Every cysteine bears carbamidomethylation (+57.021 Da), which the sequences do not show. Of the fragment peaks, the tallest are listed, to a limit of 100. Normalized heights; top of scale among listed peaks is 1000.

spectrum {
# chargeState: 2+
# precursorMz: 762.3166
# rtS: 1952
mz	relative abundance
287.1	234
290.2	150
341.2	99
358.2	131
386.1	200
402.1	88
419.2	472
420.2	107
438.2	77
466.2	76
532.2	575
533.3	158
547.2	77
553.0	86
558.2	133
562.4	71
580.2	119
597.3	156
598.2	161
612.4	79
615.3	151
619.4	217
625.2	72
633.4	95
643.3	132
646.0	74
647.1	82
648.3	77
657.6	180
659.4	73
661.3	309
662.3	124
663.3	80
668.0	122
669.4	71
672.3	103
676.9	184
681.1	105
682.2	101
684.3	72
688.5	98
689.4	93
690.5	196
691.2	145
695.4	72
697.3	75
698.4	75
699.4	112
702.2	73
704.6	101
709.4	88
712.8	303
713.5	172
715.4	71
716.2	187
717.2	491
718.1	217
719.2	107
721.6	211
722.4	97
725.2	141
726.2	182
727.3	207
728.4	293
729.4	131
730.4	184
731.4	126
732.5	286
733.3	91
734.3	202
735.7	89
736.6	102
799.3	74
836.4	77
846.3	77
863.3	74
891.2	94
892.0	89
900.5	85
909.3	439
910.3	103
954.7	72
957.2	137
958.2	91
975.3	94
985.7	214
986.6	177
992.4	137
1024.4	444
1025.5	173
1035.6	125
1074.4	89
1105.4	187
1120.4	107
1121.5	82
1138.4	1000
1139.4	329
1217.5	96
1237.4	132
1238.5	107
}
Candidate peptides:
#1 GNDVNDM(ox)TEIEDR: 98%
Theoretical neutral mass: 1522.6206 Da
Intensity explained: 43%
Order taken from the database: G1-N2, M7-T8, D12-R13
Fragment assignments: b3 = 287.1 | y2 = 290.2 | a4 = 358.2 | b4 = 386.1 | y3-NH3 = 402.1 | y3 = 419.2 | y3 M+1 = 420.2 | y4 = 532.2 | y4 M+1 = 533.3 | b6-NH3 = 598.2 | y10²⁺ = 619.4 | y5-H2O = 643.3 | y5 = 661.3 | y5 M+1 = 662.3 | y11²⁺ = 676.9 | b8-NH3 = 846.3 | b8 = 863.3 | y7 = 909.3 | y7 M+1 = 910.3 | b9-NH3 = 975.3 | b9 = 992.4 | y8 = 1024.4 | y8 M+1 = 1025.5 | b10 = 1105.4 | y9 = 1138.4 | y9 M+1 = 1139.4 | b11-NH3 = 1217.5 | y10 = 1237.4 | y10 M+1 = 1238.5

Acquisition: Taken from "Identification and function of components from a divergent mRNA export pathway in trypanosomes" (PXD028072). Species of origin: Trypanosoma cruzi Dm28c. Sample conditions: strain: Dm28c; genotype: wild type. Proteolysis was carried out with trypsin. Data acquired on LTQ Orbitrap XL ETD. MS2 resolution: low (0.5 m/z tolerance).